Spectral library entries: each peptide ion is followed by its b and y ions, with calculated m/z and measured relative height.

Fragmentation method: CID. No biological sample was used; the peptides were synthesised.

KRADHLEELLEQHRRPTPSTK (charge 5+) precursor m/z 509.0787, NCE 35
(143.105 m/z, 1) b(2)(2+)
(147.113 m/z, 1) y(1)
(168.100 m/z, 1) y(3)(2+)
(178.624 m/z, 1) b(3)(2+)
(203.447 m/z, 1) b(5)(3+)
(216.626 m/z, 1) y(4)(2+)
(241.142 m/z, 1) b(6)(3+)
(248.160 m/z, 1) y(2)
(267.150 m/z, 1) y(5)(2+)
(284.156 m/z, 1) b(7)(3+)
(285.203 m/z, 1) b(2)
(315.676 m/z, 1) y(6)(2+)
(327.170 m/z, 1) b(8)(3+)
(335.193 m/z, 1) y(3)
(356.240 m/z, 1) b(3)
(360.540 m/z, 1) y(9)(3+)
(393.727 m/z, 1) y(7)(2+)
(402.559 m/z, 1) b(10)(3+)
(425.730 m/z, 5) b(7)(2+)
(432.245 m/z, 2) y(4)
(445.574 m/z, 1) b(11)(3+)
(471.267 m/z, 12) b(4)
(471.778 m/z, 12) y(8)(2+)
(488.260 m/z, 2) b(12)(3+)
(490.251 m/z, 5) b(8)(2+)
(521.630 m/z, 6) y(13)(3+)
(533.946 m/z, 1) b(13)(3+)
(540.307 m/z, 3) y(9)(2+)
(546.793 m/z, 2) b(9)(2+)
(603.336 m/z, 1) b(10)(2+)
(604.336 m/z, 48) y(10)(2+)
(608.326 m/z, 100) b(5)
(630.346 m/z, 3) y(6)
(667.857 m/z, 9) b(11)(2+)
(668.858 m/z, 5) y(11)(2+)
(721.410 m/z, 1) b(6)
(725.400 m/z, 5) y(12)(2+)
(729.382 m/z, 1) y(18)(3+)
(731.886 m/z, 1) b(12)(2+)
(736.398 m/z, 1) b(18)(3+)
(753.061 m/z, 1) y(19)(3+)
(765.409 m/z, 3) b(19)(3+)
(781.942 m/z, 8) y(13)(2+)
(786.447 m/z, 1) y(7)
(800.416 m/z, 1) b(13)(2+)
(846.463 m/z, 10) y(14)(2+)
(850.453 m/z, 1) b(7)
(878.466 m/z, 1) b(14)(2+)
(910.984 m/z, 3) y(15)(2+)
(942.548 m/z, 1) y(8)
(956.517 m/z, 1) b(15)(2+)
(967.526 m/z, 1) y(16)(2+)
(979.496 m/z, 1) b(8)
(1055.567 m/z, 1) b(17)(2+)
(1079.607 m/z, 1) y(9)
(1092.580 m/z, 1) b(9)
(1093.569 m/z, 1) y(18)(2+)
(1104.093 m/z, 1) b(18)(2+)
(1198.133 m/z, 1) b(20)(2+)
(1205.664 m/z, 1) b(10)
(1207.665 m/z, 1) y(10)
(1334.706 m/z, 1) b(11)
(1462.765 m/z, 1) b(12)

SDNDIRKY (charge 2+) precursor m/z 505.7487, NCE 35
(182.081 m/z, 13) y(1)
(203.066 m/z, 5) b(2)
(290.184 m/z, 2) y(4)(2+)
(310.176 m/z, 4) y(2)
(317.109 m/z, 1) b(3)
(347.698 m/z, 2) y(5)(2+)
(351.164 m/z, 1) b(6)(2+)
(404.719 m/z, 100) y(6)(2+)
(415.212 m/z, 27) b(7)(2+)
(432.136 m/z, 14) b(4)
(462.233 m/z, 18) y(7)(2+)
(466.277 m/z, 17) y(3)
(545.220 m/z, 2) b(5)
(579.361 m/z, 23) y(4)
(694.388 m/z, 9) y(5)
(701.321 m/z, 8) b(6)
(808.431 m/z, 7) y(6)
(829.416 m/z, 11) b(7)
(923.458 m/z, 1) y(7)

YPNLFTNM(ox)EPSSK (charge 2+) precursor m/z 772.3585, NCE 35
(234.145 m/z, 2) y(2)
(261.123 m/z, 7) b(2)
(321.177 m/z, 3) y(3)
(375.166 m/z, 12) b(3)
(404.679 m/z, 1) y(7)(2+)
(418.230 m/z, 45) y(4)
(455.203 m/z, 3) y(8)(2+)
(488.250 m/z, 17) b(4)
(528.737 m/z, 4) y(9)(2+)
(547.272 m/z, 6) y(5)
(585.279 m/z, 2) y(10)(2+)
(635.319 m/z, 18) b(5)
(642.300 m/z, 7) y(11)(2+)
(690.827 m/z, 56) y(12)(2+)
(694.308 m/z, 8) y(6)
(736.366 m/z, 9) b(6)
(808.351 m/z, 20) y(7)
(850.409 m/z, 4) b(7)
(909.398 m/z, 68) y(8)
(997.445 m/z, 2) b(8)
(1056.467 m/z, 100) y(9)
(1126.487 m/z, 29) b(9)
(1169.551 m/z, 21) y(10)
(1223.540 m/z, 1) b(10)
(1283.594 m/z, 24) y(11)
(1310.572 m/z, 3) b(11)
(1380.646 m/z, 3) y(12)
(1397.604 m/z, 4) b(12)

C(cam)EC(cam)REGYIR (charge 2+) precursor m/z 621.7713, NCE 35
(175.119 m/z, 1) y(1)
(288.203 m/z, 4) y(2)
(290.081 m/z, 2) b(2)
(303.610 m/z, 1) b(4)(2+)
(319.169 m/z, 1) y(5)(2+)
(397.219 m/z, 3) y(6)(2+)
(450.111 m/z, 3) b(3)
(451.266 m/z, 4) y(3)
(477.235 m/z, 100) y(7)(2+)
(478.173 m/z, 6) b(7)(2+)
(508.288 m/z, 32) y(4)
(541.756 m/z, 5) y(8)(2+)
(606.212 m/z, 14) b(4)
(637.330 m/z, 14) y(5)
(735.255 m/z, 17) b(5)
(792.276 m/z, 3) b(6)
(793.432 m/z, 3) y(6)
(953.462 m/z, 1) y(7)
(955.340 m/z, 17) b(7)
(1068.424 m/z, 25) b(8)

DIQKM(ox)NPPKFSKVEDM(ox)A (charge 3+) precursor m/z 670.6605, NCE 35
(229.118 m/z, 10) b(2)
(237.090 m/z, 9) y(2)
(243.140 m/z, 1) b(4)(2+)
(352.117 m/z, 7) y(3)
(357.177 m/z, 9) b(3)
(398.181 m/z, 1) y(7)(2+)
(422.205 m/z, 3) b(7)(2+)
(481.160 m/z, 3) y(4)
(485.272 m/z, 9) b(4)
(534.779 m/z, 3) b(9)(2+)
(535.763 m/z, 3) y(9)(2+)
(580.228 m/z, 6) y(5)
(584.289 m/z, 13) y(10)(2+)
(608.313 m/z, 15) b(10)(2+)
(632.816 m/z, 100) y(11)(2+)
(651.829 m/z, 11) b(11)(2+)
(689.837 m/z, 5) y(12)(2+)
(708.323 m/z, 7) y(6)
(715.877 m/z, 15) b(12)(2+)
(746.350 m/z, 36) b(6)
(763.355 m/z, 49) y(13)(2+)
(765.411 m/z, 22) b(13)(2+)
(795.355 m/z, 53) y(7)
(827.402 m/z, 72) y(14)(2+)
(829.932 m/z, 35) b(14)(2+)
(843.403 m/z, 7) b(7)
(887.446 m/z, 71) b(15)(2+)
(891.432 m/z, 43) y(15)(2+)
(940.456 m/z, 3) b(8)
(942.424 m/z, 23) y(8)
(947.974 m/z, 2) y(16)(2+)
(960.963 m/z, 2) b(16)(2+)
(1068.551 m/z, 2) b(9)
(1070.519 m/z, 5) y(9)
(1167.571 m/z, 7) y(10)
(1264.624 m/z, 3) y(11)
(1302.651 m/z, 1) b(11)
(1378.667 m/z, 1) y(12)
(1430.746 m/z, 1) b(12)
(1525.703 m/z, 1) y(13)
(1529.814 m/z, 1) b(13)

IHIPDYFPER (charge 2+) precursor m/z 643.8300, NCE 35
(251.150 m/z, 26) b(2)
(304.162 m/z, 1) y(2)
(356.177 m/z, 1) y(5)(2+)
(364.234 m/z, 46) b(3)
(370.192 m/z, 1) b(6)(2+)
(401.214 m/z, 4) y(3)
(461.287 m/z, 1) b(4)
(462.217 m/z, 1) y(7)(2+)
(492.253 m/z, 1) b(8)(2+)
(518.759 m/z, 4) y(8)(2+)
(548.283 m/z, 3) y(4)
(576.314 m/z, 5) b(5)
(587.288 m/z, 9) y(9)(2+)
(711.346 m/z, 6) y(5)
(739.377 m/z, 2) b(6)
(826.373 m/z, 2) y(6)
(886.446 m/z, 4) b(7)
(923.426 m/z, 100) y(7)
(983.499 m/z, 1) b(8)
(1036.510 m/z, 26) y(8)
(1112.541 m/z, 3) b(9)
(1173.569 m/z, 1) y(9)

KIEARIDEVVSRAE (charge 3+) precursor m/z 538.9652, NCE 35
(186.118 m/z, 1) b(3)(2+)
(188.103 m/z, 1) y(3)(2+)
(219.098 m/z, 1) y(2)
(242.186 m/z, 1) b(2)
(281.153 m/z, 1) y(5)(2+)
(299.687 m/z, 1) b(5)(2+)
(330.687 m/z, 1) y(6)(2+)
(356.229 m/z, 1) b(6)(2+)
(375.199 m/z, 1) y(3)
(395.209 m/z, 1) y(7)(2+)
(413.743 m/z, 11) b(7)(2+)
(442.266 m/z, 1) b(4)
(462.231 m/z, 6) y(4)
(478.264 m/z, 2) b(8)(2+)
(509.264 m/z, 1) y(9)(2+)
(527.798 m/z, 4) b(9)(2+)
(561.299 m/z, 8) y(5)
(577.332 m/z, 2) b(10)(2+)
(587.315 m/z, 1) y(10)(2+)
(598.367 m/z, 1) b(5)
(620.848 m/z, 1) b(11)(2+)
(622.833 m/z, 20) y(11)(2+)
(660.367 m/z, 5) y(6)
(687.355 m/z, 48) y(12)(2+)
(711.451 m/z, 1) b(6)
(734.418 m/z, 8) b(13)(2+)
(743.897 m/z, 100) y(13)(2+)
(789.410 m/z, 11) y(7)
(826.478 m/z, 1) b(7)
(904.437 m/z, 1) y(8)
(955.521 m/z, 1) b(8)
(1017.521 m/z, 1) y(9)
(1054.589 m/z, 1) b(9)

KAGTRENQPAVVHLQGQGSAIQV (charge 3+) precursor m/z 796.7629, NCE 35
(246.145 m/z, 2) y(2)
(257.161 m/z, 1) b(3)
(322.180 m/z, 1) b(6)(2+)
(358.208 m/z, 1) b(4)
(359.229 m/z, 1) y(3)
(379.201 m/z, 1) b(7)(2+)
(430.266 m/z, 1) y(4)
(443.230 m/z, 1) b(8)(2+)
(491.757 m/z, 1) b(9)(2+)
(514.310 m/z, 1) b(5)
(517.298 m/z, 1) y(5)
(527.275 m/z, 1) b(10)(2+)
(569.304 m/z, 1) y(11)(2+)
(574.320 m/z, 1) y(6)
(576.810 m/z, 5) b(11)(2+)
(626.344 m/z, 2) b(12)(2+)
(643.352 m/z, 1) b(6)
(668.373 m/z, 2) y(13)(2+)
(694.873 m/z, 4) b(13)(2+)
(702.378 m/z, 1) y(7)
(752.418 m/z, 11) y(15)(2+)
(759.400 m/z, 4) y(8)
(815.445 m/z, 9) b(15)(2+)
(816.447 m/z, 2) y(16)(2+)
(843.955 m/z, 2) b(16)(2+)
(873.468 m/z, 1) y(17)(2+)
(885.454 m/z, 1) b(8)
(887.458 m/z, 1) y(9)
(907.985 m/z, 9) b(17)(2+)
(936.495 m/z, 4) b(18)(2+)
(937.990 m/z, 1) y(18)(2+)
(980.011 m/z, 7) b(19)(2+)
(982.506 m/z, 1) b(9)
(1000.542 m/z, 1) y(10)
(1015.530 m/z, 40) b(20)(2+)
(1016.040 m/z, 40) y(19)(2+)
(1053.544 m/z, 1) b(10)
(1066.564 m/z, 1) y(20)(2+)
(1072.072 m/z, 100) b(21)(2+)
(1095.075 m/z, 1) y(21)(2+)
(1130.593 m/z, 3) y(22)(2+)
(1136.101 m/z, 4) b(22)(2+)
(1137.601 m/z, 4) y(11)
(1152.612 m/z, 1) b(11)
(1236.670 m/z, 1) y(12)
(1251.680 m/z, 1) b(12)
(1335.738 m/z, 1) y(13)
(1388.739 m/z, 1) b(13)
(1406.775 m/z, 1) y(14)
(1501.823 m/z, 1) b(14)
(1503.828 m/z, 1) y(15)
(1629.882 m/z, 1) b(15)
(1631.886 m/z, 1) y(16)

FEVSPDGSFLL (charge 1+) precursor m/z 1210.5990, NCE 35
(376.187 m/z, 1) b(3)
(536.308 m/z, 1) y(5)
(651.335 m/z, 1) y(6)
(675.298 m/z, 1) b(6)
(732.320 m/z, 3) b(7)
(748.388 m/z, 100) y(7)
(819.352 m/z, 3) b(8)
(835.420 m/z, 34) y(8)
(934.488 m/z, 8) y(9)
(966.420 m/z, 12) b(9)
(1063.531 m/z, 1) y(10)
(1079.504 m/z, 40) b(10)

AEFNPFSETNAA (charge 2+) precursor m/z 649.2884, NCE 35
(201.087 m/z, 20) b(2)
(275.135 m/z, 17) y(3)
(348.155 m/z, 15) b(3)
(376.183 m/z, 27) y(4)
(462.198 m/z, 100) b(4)
(559.251 m/z, 5) b(5)
(592.257 m/z, 58) y(6)
(706.320 m/z, 33) b(6)
(739.326 m/z, 13) y(7)
(793.352 m/z, 43) b(7)
(836.378 m/z, 60) y(8)
(1023.442 m/z, 6) b(9)
(1137.485 m/z, 13) b(10)
(1208.522 m/z, 8) b(11)

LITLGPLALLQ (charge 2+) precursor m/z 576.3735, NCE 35
(227.175 m/z, 21) b(2)
(260.160 m/z, 35) y(2)
(328.223 m/z, 16) b(3)
(373.245 m/z, 45) y(3)
(441.307 m/z, 41) b(4)
(444.282 m/z, 31) y(4)
(498.329 m/z, 27) b(5)
(557.366 m/z, 13) y(5)
(595.381 m/z, 3) b(6)
(654.419 m/z, 20) y(6)
(708.465 m/z, 51) b(7)
(711.440 m/z, 62) y(7)
(779.503 m/z, 99) b(8)
(824.524 m/z, 15) y(8)
(892.587 m/z, 94) b(9)
(925.572 m/z, 19) y(9)
(1005.671 m/z, 100) b(10)
(1038.656 m/z, 1) y(10)

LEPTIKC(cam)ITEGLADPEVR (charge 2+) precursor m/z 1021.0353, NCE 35
(340.187 m/z, 1) b(3)
(403.230 m/z, 1) y(3)
(441.234 m/z, 2) b(4)
(493.251 m/z, 1) y(9)(2+)
(500.283 m/z, 100) y(4)
(554.318 m/z, 4) b(5)
(593.313 m/z, 1) b(10)(2+)
(600.317 m/z, 1) y(11)(2+)
(615.310 m/z, 8) y(5)
(678.366 m/z, 1) b(12)(2+)
(680.332 m/z, 1) y(12)(2+)
(682.413 m/z, 1) b(6)
(686.347 m/z, 8) y(6)
(744.380 m/z, 4) y(13)(2+)
(771.398 m/z, 1) b(14)(2+)
(799.431 m/z, 4) y(7)
(800.922 m/z, 4) y(14)(2+)
(842.444 m/z, 6) b(7)
(851.446 m/z, 1) y(15)(2+)
(856.452 m/z, 25) y(8)
(884.445 m/z, 1) b(16)(2+)
(899.972 m/z, 91) y(16)(2+)
(955.528 m/z, 9) b(8)
(964.493 m/z, 2) y(17)(2+)
(985.495 m/z, 10) y(9)
(1056.576 m/z, 4) b(9)
(1086.543 m/z, 17) y(10)
(1185.618 m/z, 10) b(10)
(1199.627 m/z, 10) y(11)
(1242.640 m/z, 3) b(11)
(1355.724 m/z, 7) b(12)
(1359.657 m/z, 30) y(12)
(1426.761 m/z, 8) b(13)
(1487.752 m/z, 16) y(13)
(1541.788 m/z, 67) b(14)
(1600.836 m/z, 1) y(14)
(1701.884 m/z, 1) y(15)
(1767.883 m/z, 2) b(16)
(1798.937 m/z, 2) y(16)
(1866.952 m/z, 3) b(17)

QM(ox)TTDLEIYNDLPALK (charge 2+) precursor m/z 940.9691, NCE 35
(260.197 m/z, 1) y(2)
(276.101 m/z, 1) b(2)
(331.234 m/z, 2) y(3)
(377.149 m/z, 1) b(3)
(428.287 m/z, 49) y(4)
(467.256 m/z, 1) y(8)(2+)
(478.197 m/z, 1) b(4)
(541.371 m/z, 19) y(5)
(588.319 m/z, 1) y(10)(2+)
(593.224 m/z, 3) b(5)
(656.398 m/z, 8) y(6)
(702.374 m/z, 1) y(12)(2+)
(706.308 m/z, 4) b(6)
(770.441 m/z, 29) y(7)
(803.422 m/z, 2) y(14)(2+)
(835.350 m/z, 7) b(7)
(876.940 m/z, 2) y(15)(2+)
(933.504 m/z, 100) y(8)
(948.434 m/z, 2) b(8)
(1046.588 m/z, 46) y(9)
(1111.498 m/z, 4) b(9)
(1175.631 m/z, 39) y(10)
(1225.541 m/z, 2) b(10)
(1288.715 m/z, 17) y(11)
(1340.568 m/z, 5) b(11)
(1403.742 m/z, 9) y(12)
(1453.651 m/z, 11) b(12)
(1504.789 m/z, 4) y(13)
(1550.704 m/z, 1) b(13)
(1605.837 m/z, 8) y(14)
(1621.741 m/z, 1) b(14)
(1734.825 m/z, 2) b(15)
(1752.872 m/z, 1) y(15)